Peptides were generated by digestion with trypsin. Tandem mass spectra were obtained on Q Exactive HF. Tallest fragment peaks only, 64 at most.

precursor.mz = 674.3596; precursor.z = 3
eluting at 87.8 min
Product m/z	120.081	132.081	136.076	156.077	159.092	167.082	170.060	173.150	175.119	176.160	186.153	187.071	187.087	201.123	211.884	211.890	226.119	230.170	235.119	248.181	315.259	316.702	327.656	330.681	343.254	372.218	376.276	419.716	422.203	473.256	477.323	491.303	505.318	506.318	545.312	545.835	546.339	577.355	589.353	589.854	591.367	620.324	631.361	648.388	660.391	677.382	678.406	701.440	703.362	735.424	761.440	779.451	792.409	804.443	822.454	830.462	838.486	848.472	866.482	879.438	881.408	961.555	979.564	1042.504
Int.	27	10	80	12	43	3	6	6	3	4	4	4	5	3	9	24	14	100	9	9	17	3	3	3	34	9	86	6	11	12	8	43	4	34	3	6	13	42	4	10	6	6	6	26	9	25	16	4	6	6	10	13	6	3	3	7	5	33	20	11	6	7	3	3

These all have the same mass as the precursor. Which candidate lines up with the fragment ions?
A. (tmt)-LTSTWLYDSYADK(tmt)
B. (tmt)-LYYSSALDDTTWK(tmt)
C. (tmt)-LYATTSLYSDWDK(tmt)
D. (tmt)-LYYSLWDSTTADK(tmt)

Candidate C. Matches among the b and y ions: 3 for A, 3 for B, 13 for C and 4 for D.

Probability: 99%
Fragment annotation:
376.276 y1
491.303 y2
677.382 y3
792.409 y4
879.438 y5
1042.504 y6
343.254 b1
506.318 b2
577.355 b3
678.406 b4
779.451 b5
866.482 b6
979.564 b7
330.681 y3-NH3++
660.391 b4-H2O
761.440 b5-H2O
848.472 b6-H2O
961.555 b7-H2O
315.259 a1
838.486 a6
201.123 internal-SL
136.076 immonium Y
159.092 immonium W
230.170 tag ion